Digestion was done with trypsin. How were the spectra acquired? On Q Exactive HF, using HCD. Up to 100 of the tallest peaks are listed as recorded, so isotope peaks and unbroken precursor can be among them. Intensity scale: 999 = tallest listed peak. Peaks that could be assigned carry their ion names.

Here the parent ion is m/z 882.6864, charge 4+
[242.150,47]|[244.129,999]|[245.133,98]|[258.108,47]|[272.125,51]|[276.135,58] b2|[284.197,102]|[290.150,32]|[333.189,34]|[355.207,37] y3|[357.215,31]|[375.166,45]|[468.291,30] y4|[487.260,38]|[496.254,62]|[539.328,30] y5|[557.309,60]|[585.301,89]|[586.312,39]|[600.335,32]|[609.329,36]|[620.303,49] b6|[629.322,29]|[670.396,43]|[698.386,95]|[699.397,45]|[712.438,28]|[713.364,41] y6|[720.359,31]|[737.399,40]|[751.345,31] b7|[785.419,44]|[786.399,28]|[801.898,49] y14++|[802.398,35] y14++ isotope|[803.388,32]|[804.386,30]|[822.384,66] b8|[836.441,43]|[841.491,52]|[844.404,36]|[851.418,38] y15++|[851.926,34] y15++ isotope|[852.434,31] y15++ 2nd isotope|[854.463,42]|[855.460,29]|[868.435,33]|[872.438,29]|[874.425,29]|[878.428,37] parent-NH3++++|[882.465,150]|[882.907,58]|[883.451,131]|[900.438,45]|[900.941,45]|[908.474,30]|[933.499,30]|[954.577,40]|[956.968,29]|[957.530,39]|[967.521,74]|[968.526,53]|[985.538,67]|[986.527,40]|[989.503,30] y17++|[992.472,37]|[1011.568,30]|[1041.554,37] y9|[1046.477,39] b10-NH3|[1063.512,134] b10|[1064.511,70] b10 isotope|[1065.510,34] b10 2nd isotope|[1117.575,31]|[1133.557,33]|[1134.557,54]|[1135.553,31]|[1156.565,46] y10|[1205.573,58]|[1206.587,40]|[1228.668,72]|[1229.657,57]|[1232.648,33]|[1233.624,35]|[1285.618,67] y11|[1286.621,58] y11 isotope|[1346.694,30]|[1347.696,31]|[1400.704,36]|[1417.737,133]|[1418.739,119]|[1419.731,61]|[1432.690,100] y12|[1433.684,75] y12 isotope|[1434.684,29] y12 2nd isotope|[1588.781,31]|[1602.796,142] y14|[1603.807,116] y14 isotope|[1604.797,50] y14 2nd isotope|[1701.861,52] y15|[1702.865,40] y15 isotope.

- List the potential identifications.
  FQSSAVMALQEASEAYLVGLFEDTNLC[Propionamide]AIHAK, 0.90

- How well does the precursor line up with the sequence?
  By calculation the m/z is 882.6851, which means an error of +1.5 ppm.

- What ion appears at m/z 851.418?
  At m/z 851.418 the ion is y15++, which denotes the last 15 residues (VGLFEDTNLCAIHAK), charge 2+.

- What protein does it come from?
  Histone H3.2 (H3C15, Q71DI3), residues 85 to 116.